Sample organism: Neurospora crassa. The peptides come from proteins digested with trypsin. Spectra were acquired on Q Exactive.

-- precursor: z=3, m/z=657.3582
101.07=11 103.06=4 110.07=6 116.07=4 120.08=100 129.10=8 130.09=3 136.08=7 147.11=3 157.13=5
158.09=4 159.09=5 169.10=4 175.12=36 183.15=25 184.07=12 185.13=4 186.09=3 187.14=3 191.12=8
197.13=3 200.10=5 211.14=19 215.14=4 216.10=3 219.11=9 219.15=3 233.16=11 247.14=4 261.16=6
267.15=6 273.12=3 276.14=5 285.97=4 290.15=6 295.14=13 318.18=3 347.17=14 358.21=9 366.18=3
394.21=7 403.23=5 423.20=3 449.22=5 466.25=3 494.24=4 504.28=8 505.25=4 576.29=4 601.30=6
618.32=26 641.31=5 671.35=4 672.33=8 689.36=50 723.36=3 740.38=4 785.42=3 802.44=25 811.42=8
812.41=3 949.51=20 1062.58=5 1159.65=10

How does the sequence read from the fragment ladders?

Precursor m/z 657.3582 at 3+ works out to 1969.053 Da neutral mass.

y series, reading in from the C-terminus, initial value water plus a proton (19.018):
y1 175.12: +156.10 = R
y2 290.15: +115.03 = D
y3 403.23: +113.08 = L/I
y4 504.28: +101.05 = T
y5 618.32: +114.04 = N
y6 689.36: +71.04 = A
y7 802.44: +113.08 = L/I
y8 949.51: +147.07 = F
y9 1062.58: +113.07 = L/I
y10 1159.65: +97.07 = P
What is left from the last y ion to MH+: 810.41 = a gap (residues unknown)

The b ions, taken from the N-terminus, build up from a proton (1.007):
b2 219.11: +218.10 = a gap that may be A + F (this step gives no order)
b3 347.17: +128.06 = Q
b4 494.24: +147.07 = F
b5 641.31: +147.07 = F
b6 740.38: +99.07 = V
b7 811.42: +71.04 = A

Partial sequence: [218.10 Da]QFFVAPLFLANTLDR. L stands for leucine or isoleucine, which have the same mass.

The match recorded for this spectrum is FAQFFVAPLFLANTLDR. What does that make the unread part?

218.10 Da is FA, whose residues add up to 218.106.
Whole peptide: calculated 1969.046 Da, measured 1969.053.

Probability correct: 99%
Ion assignments: 120.08 immonium F, 689.36 y6, 175.12 y1, 618.32 y5, 183.15 int. PL-28, 802.44 y7, 949.51 y8, 211.14 int. PL, 347.17 b3, 295.14 int. FF, 101.07 immonium Q, 233.16 int. LF-28, 1159.65 y10, 358.21 int. PLF, 219.11 b2, 191.12 a2, 811.42 b7, 504.28 y4, 672.33 y6-17, 394.21 int. FFV, 601.30 y5-17, 261.16 int. LF, 267.15 int. FF-28, 290.15 y2, 157.13 int. LA-28, 1062.58 y9, 403.23 y3, 641.31 b5, 200.10 int. AQ, 276.14 int. QF, 494.24 b4, 247.14 int. FV, 740.38 b6, 158.09 y1-17, 215.14 int. TL, 671.35 y6-18, 169.10 int. AP, 185.13 int. LA, 785.42 y7-17, 318.18 int. FVA, 723.36 b6-17, 186.09 int. AN, 219.15 int. FV-28, 197.13 int. TL-18, 423.20 int. QFF, 216.10 int. NT, 466.25 y8-18^2, 187.14 int. TL-28, 273.12 y2-17